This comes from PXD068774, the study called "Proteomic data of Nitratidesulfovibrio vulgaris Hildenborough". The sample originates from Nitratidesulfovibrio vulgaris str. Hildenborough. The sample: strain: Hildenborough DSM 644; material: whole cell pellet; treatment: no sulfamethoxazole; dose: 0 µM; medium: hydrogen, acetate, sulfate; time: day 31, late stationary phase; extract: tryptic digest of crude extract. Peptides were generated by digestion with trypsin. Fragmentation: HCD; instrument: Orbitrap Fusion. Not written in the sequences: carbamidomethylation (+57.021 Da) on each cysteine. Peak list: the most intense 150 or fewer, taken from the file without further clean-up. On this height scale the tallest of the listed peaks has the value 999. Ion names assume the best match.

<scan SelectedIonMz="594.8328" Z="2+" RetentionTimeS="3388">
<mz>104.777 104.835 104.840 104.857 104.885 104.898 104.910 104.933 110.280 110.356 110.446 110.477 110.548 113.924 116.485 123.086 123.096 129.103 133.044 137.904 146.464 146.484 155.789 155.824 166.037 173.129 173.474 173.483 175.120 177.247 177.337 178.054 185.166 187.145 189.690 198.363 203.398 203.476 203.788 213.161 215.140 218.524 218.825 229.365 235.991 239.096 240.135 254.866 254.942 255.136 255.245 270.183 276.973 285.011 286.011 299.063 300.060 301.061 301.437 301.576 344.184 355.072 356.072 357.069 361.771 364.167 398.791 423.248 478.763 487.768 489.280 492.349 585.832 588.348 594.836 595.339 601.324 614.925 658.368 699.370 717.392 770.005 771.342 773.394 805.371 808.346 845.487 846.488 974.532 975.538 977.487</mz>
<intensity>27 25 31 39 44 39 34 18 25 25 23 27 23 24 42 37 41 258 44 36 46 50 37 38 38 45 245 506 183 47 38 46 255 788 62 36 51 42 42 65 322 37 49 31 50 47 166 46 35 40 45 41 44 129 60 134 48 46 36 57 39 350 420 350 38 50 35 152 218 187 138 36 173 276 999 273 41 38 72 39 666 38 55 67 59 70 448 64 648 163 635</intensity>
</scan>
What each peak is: 175.120 is y1 | 187.145 is a2 | 215.140 is b2 | 344.184 is b3 | 423.248 is y7 2+ | 478.763 is y8-H2O 2+ | 487.768 is y8 2+ | 489.280 is y4 | 585.832 is precursor-H2O 2+ | 588.348 is y5 | 594.836 is precursor 2+ | 595.339 is precursor 2+ iso1 | 601.324 is b5 | 717.392 is y6 | 845.487 is y7 | 846.488 is y7 iso1 | 974.532 is y8 | 975.538 is y8 iso1
Peptide call: TLEKEVNSLR, probability 99%
Molecular formula: C50H89N15O18 | Calculated mass: 1187.6510 Da | Precursor error: +0.0 ppm | Explained intensity: 49% | Bonds covered: 6 of 9 | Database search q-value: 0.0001 | Measured neutral mass: 1187.651 Da | Order not shown by the fragments: T1-L2, N7-L9
Likely also present: VIGFDIQQNR [z=2] - 213.161 is b2 | 270.183 is b3 | 658.368 is y5 | 773.394 is y6 | 977.487 is y8